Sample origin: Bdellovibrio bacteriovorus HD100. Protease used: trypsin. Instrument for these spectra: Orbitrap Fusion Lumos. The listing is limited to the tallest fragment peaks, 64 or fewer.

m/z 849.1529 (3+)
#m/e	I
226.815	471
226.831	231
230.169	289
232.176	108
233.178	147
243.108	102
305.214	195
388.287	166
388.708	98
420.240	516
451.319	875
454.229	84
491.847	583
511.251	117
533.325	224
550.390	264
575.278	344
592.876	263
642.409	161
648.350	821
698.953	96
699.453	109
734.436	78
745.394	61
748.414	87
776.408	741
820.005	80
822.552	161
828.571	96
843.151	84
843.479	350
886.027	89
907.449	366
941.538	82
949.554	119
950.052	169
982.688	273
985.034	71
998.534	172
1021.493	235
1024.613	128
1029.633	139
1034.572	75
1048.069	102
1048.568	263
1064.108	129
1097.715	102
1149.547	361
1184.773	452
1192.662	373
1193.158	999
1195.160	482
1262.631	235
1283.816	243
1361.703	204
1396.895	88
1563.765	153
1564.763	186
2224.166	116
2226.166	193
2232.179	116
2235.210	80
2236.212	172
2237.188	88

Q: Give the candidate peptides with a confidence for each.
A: [+304.2071]-DLDQMNQLVSDK[+304.2071]VK[+304.2071] (almost certain)

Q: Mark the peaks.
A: 243.108 int. NQ, 305.214 intact tag, 420.240 b1, 451.319 y1, 491.847 y3^2, 533.325 b2, 550.390 y2, 592.876 y5^2, 642.409 y6^2, 648.350 b3, 698.953 y7^2, 699.453 y7^2 13C, 734.436 int. VSDK[+304.2071], 748.414 a4, 776.408 b4, 820.005 y9^2, 843.151 precursor-H2O^3, 843.479 precursor-NH3^3, 907.449 b5, 949.554 y11^2, 950.052 y11^2 13C, 982.688 y3, 998.534 b12^2, 1021.493 b6, 1048.069 b13^2, 1097.715 y4, 1149.547 b7, 1262.631 b8, 1283.816 y6, 1361.703 b9, 1396.895 y7, 1563.765 b11, 1564.763 b11 13C